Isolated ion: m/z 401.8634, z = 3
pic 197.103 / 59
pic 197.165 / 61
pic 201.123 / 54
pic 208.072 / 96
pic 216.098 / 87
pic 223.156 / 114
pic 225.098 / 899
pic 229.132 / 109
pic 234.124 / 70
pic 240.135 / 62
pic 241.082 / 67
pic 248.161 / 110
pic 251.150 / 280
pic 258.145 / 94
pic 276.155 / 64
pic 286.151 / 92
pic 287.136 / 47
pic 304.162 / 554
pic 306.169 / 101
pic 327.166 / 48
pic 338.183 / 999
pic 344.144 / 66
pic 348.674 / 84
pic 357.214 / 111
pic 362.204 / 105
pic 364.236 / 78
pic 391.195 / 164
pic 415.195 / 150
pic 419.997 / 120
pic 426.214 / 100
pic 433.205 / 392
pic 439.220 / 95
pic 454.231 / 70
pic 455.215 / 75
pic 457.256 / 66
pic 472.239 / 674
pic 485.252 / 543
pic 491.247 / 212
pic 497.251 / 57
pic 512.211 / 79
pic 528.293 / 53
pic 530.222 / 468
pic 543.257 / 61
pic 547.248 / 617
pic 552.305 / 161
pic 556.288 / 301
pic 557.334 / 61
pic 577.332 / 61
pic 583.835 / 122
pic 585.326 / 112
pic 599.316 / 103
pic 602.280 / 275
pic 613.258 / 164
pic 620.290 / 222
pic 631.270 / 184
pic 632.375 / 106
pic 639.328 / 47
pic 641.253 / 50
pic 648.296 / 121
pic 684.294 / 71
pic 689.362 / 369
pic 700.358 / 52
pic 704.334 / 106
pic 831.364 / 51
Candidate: SHIFATNEER - secure
Explained intensity: 55%; Protein's organism: Saccharomyces cerevisiae
Fragment annotation: 197.10 a2; 216.10 internal TN; 223.16 internal HI-CO; 225.10 b2; 234.12 b4-H2O(2+); 251.15 internal HI; 286.15 y2-H2O; 287.14 y2-NH3; 304.16 y2; 327.17 y8(3+); 338.18 b3; 415.20 y3-H2O; 433.21 y3; 457.26 a4; 485.25 b4; 528.29 a5; 530.22 y4-NH3; 547.25 y4; 556.29 b5; 631.27 y5-NH3; 639.33 b6-H2O; 648.30 y5

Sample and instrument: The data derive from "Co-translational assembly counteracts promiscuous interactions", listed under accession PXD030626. The sample under study is from Saccharomyces cerevisiae. For digestion, trypsin was used. Acquired on Orbitrap Fusion Lumos. These are deconvoluted peaks, so an ion of higher charge, the precursor included, can appear at its 1+ m/z.